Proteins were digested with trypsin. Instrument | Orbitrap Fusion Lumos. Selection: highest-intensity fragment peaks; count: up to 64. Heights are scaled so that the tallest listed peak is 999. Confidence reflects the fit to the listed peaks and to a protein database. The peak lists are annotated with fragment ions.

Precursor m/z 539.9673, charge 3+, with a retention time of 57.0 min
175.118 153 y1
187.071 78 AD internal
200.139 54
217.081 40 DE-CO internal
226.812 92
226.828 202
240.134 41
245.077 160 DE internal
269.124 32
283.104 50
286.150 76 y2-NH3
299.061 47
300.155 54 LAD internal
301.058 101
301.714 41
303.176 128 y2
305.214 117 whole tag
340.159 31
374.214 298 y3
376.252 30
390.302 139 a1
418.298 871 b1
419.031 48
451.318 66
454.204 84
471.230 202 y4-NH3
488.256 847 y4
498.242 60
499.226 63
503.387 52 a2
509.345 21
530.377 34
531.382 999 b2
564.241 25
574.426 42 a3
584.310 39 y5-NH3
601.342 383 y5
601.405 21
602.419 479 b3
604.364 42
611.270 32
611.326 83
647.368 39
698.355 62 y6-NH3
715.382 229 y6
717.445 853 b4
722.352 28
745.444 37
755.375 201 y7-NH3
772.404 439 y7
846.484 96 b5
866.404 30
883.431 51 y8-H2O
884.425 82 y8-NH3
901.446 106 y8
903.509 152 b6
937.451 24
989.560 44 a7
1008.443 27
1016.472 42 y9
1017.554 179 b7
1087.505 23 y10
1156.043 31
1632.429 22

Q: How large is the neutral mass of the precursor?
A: The neutral mass is 1616.880 Da, from (m/z − 1.00728) × 3.

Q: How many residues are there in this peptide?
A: Its length is 12 residues.

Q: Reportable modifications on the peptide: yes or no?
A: Yes - a TMTpro tag on the N-terminus.

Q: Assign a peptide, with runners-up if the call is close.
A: (+304.21)-LLADEGNINAQR
Probability correct: 99%

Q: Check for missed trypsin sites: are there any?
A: No site was missed.

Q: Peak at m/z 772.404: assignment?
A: The m/z 772.404 peak is y7, meaning the last 7 residues (GNINAQR), charge 1+.